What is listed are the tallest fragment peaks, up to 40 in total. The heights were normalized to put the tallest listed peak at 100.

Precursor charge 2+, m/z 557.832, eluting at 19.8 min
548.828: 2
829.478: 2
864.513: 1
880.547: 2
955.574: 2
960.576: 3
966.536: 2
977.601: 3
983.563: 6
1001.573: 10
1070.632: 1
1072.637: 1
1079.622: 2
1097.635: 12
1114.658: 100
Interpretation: HPRTRVVHL
Reliability: 90%
Modified residues: none | Theoretical neutral mass: 1113.6519 Da | Explained intensity: 81% | Backbone bonds with an ion: 3 of 8 | Source protein: Protein RRP5 homolog (PDCD11, Q14690) | Location: 335-343 | Taxon: Homo sapiens | Order taken from the database: R3-H8
Peaks accounted for:
548.828: p-H2O^2
829.478: b7-NH3
880.547: y7
955.574: a8
960.576: y8-NH3
966.536: b8-NH3
977.601: y8
983.563: b8
1114.658: p

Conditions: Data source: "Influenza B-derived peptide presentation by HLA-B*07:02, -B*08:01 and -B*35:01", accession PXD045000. This one is from Homo sapiens. Sample conditions: strain: C1R.B*07:02; material: B-lymphoblastoid cells; genotype: transfected with HLA-B*07:02; treatment: uninfected; extract: HLA class I peptides immunopurified with W6/32 antibody; fraction: pool 3. The samples were not digested with a protease. The instrument used was Q Exactive.